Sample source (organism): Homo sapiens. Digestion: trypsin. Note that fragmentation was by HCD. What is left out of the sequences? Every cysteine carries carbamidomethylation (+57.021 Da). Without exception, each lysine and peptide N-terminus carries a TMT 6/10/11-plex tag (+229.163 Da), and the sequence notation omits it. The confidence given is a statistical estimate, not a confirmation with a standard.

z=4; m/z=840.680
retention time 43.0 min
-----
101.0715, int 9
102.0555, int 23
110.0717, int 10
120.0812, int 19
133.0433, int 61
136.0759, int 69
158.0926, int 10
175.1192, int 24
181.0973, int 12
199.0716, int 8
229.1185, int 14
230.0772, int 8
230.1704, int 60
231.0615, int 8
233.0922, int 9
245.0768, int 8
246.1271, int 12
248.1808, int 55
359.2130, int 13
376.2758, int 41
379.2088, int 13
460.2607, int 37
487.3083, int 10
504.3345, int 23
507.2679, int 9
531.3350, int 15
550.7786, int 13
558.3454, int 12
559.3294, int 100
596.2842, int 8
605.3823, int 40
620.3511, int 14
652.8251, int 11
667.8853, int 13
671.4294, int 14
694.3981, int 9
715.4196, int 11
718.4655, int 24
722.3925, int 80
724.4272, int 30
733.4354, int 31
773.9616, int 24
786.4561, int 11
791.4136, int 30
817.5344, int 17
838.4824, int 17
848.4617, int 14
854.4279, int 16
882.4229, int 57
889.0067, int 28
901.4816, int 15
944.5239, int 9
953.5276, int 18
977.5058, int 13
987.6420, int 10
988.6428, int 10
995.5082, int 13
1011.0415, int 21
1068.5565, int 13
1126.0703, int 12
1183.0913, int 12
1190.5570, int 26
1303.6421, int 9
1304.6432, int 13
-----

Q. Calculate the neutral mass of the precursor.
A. First m/z − 1.00728, then × 4: 3358.691 Da.

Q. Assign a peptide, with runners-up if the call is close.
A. ETVYCLNDDDETEVLKEDIIQGFR (prob. 99%)

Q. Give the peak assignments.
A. [(175.1192, "y1"), (379.2088, "y3"), (507.2679, "y4"), (620.3511, "y5"), (733.4354, "y6"), (848.4617, "y7"), (977.5058, "y8"), (667.8853, "y9²⁺"), (724.4272, "y10²⁺"), (773.9616, "y11²⁺"), (838.4824, "y12²⁺"), (889.0067, "y13²⁺"), (953.5276, "y14²⁺"), (1011.0415, "y15²⁺"), (1068.5565, "y16²⁺"), (1126.0703, "y17²⁺"), (1183.0913, "y18²⁺"), (359.2130, "b1"), (460.2607, "b2"), (559.3294, "b3"), (722.3925, "b4"), (882.4229, "b5"), (995.5082, "b6"), (158.0926, "y1-NH3"), (715.4196, "y10-H2O²⁺"), (944.5239, "y14-H2O²⁺"), (531.3350, "a3"), (694.3981, "a4"), (854.4279, "a5"), (229.1185, "internal EV"), (230.0772, "internal ND"), (231.0615, "internal DD"), (245.0768, "internal DE"), (487.3083, "internal KE"), (101.0715, "Q immonium"), (102.0555, "E immonium"), (120.0812, "F immonium"), (133.0433, "C(cam) immonium"), (136.0759, "Y immonium"), (230.1704, "intact tag")]

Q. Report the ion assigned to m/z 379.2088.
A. At m/z 379.2088 the ion is y3, which denotes the last 3 residues (GFR), charge 1+.

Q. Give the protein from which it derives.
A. X-ray repair cross-complementing protein 5 (XRCC5, P13010), residues 292 to 315.